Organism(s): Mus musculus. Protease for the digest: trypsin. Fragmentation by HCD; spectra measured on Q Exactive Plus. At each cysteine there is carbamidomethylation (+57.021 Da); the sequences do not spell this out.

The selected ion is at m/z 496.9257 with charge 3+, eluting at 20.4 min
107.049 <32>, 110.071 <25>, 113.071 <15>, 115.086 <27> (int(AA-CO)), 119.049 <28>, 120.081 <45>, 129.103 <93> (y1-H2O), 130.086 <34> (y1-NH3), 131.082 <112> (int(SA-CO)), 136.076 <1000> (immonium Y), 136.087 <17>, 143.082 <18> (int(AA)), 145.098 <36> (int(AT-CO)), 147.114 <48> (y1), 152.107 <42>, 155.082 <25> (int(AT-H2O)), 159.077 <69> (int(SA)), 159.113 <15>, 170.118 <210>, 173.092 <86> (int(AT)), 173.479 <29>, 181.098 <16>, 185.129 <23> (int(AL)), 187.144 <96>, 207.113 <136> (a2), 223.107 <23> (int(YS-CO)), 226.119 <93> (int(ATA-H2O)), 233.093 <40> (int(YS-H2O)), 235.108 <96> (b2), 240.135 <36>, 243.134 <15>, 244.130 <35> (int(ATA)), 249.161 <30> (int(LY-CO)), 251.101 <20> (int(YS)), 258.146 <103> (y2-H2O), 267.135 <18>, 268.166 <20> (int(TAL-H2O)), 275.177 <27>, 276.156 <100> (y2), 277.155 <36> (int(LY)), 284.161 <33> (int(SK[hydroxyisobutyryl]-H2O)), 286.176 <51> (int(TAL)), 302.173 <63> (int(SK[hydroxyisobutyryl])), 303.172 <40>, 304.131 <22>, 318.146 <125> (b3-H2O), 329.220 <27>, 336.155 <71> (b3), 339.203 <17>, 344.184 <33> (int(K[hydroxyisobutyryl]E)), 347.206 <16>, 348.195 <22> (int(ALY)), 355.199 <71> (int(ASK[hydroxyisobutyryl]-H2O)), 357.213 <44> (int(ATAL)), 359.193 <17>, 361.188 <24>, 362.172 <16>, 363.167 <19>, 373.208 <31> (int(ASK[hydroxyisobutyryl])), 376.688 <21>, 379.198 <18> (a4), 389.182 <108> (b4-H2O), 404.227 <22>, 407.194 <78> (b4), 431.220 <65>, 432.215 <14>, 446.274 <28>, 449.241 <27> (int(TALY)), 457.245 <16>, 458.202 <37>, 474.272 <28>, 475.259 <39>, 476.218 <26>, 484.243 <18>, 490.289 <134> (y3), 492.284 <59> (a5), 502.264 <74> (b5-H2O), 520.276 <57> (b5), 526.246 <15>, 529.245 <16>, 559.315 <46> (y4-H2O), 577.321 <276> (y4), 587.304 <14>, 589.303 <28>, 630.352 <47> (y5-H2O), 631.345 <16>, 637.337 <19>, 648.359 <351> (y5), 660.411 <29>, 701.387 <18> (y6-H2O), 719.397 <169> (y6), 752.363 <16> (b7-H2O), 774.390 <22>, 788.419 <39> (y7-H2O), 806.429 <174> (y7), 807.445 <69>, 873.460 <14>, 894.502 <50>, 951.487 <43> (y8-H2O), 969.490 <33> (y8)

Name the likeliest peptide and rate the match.
YATALYSAASK[hydroxyisobutyryl]EK - 0.90

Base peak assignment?
The peak at m/z 136.076 is assigned to immonium Y, which represents the immonium ion of tyrosine.

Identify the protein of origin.
ATP synthase peripheral stalk subunit OSCP, mitochondrial (Atp5po, Q9DB20), residues 41 to 53.

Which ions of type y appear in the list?
y1, y2, y3, y4, y5, y6, y7 and y8.